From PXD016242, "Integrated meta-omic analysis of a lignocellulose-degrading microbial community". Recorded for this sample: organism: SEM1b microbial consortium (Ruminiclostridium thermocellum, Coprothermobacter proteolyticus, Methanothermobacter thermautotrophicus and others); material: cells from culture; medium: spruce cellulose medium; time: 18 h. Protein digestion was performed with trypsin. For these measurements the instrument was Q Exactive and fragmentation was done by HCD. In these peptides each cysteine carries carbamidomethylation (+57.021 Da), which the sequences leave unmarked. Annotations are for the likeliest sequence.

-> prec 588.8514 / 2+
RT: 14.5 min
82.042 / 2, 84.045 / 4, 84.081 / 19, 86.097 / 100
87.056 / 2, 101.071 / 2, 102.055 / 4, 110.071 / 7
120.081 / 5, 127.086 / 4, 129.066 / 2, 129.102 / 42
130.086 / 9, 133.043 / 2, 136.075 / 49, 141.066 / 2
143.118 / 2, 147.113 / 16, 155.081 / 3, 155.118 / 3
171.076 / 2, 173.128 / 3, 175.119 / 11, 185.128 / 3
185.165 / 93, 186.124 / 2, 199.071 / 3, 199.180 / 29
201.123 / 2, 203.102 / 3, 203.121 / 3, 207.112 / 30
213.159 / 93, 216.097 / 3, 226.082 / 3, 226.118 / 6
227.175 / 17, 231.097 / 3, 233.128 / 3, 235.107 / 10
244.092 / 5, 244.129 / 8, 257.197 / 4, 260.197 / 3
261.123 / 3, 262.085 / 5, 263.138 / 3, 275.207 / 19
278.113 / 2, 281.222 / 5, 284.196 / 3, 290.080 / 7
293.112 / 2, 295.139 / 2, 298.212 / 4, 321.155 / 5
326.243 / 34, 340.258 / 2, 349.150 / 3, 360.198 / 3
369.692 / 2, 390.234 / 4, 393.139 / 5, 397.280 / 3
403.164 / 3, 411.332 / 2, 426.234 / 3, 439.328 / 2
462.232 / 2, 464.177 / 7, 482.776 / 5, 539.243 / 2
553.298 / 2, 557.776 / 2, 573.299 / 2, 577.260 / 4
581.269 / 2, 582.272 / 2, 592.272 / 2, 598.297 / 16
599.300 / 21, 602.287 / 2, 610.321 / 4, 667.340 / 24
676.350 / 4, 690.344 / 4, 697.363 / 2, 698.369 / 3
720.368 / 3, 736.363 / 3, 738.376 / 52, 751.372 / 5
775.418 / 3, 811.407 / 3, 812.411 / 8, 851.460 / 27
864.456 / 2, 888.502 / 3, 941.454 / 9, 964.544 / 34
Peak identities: 86.097 = immonium L/I, 213.159 = b2+, 185.165 = a2+, 738.376 = y7+, 136.075 = immonium Y, 129.102 = y1-H2O+, 964.544 = y9+, 326.243 = b3+, 199.180 = internal IL-CO, 851.460 = y8+, 667.340 = y6+, 84.081 = immonium K-NH3, 275.207 = y2+, 227.175 = internal IL, 147.113 = y1+, 130.086 = y1-NH3+, 244.129 = internal DK, 482.776 = y9++, 393.139 = internal GGYD, 390.234 = y3+, 257.197 = y2-H2O+, 610.321 = y5+, 298.212 = internal LIA, 185.128 = internal IA, 720.368 = y7-H2O+, 426.234 = y8++, 349.150 = internal AGGY, 439.328 = b4+, 278.113 = internal GGY, 340.258 = internal ILI, 101.071 = internal AG-CO, 129.066 = internal AG, 411.332 = a4+, 553.298 = y4+, 369.692 = y7++
Potential peptides:
  VILIAGGYDKK | 0.99
Modifications: none | Molecular formula: C55H93N13O15 | Calculated monoisotopic mass: 1175.6914 Da | Error: -2.7 ppm | Backbone bonds with an ion: 9 of 10 | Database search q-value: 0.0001 | Precursor neutral mass: 1175.688 Da | Residues the ladder does not order: V1-I2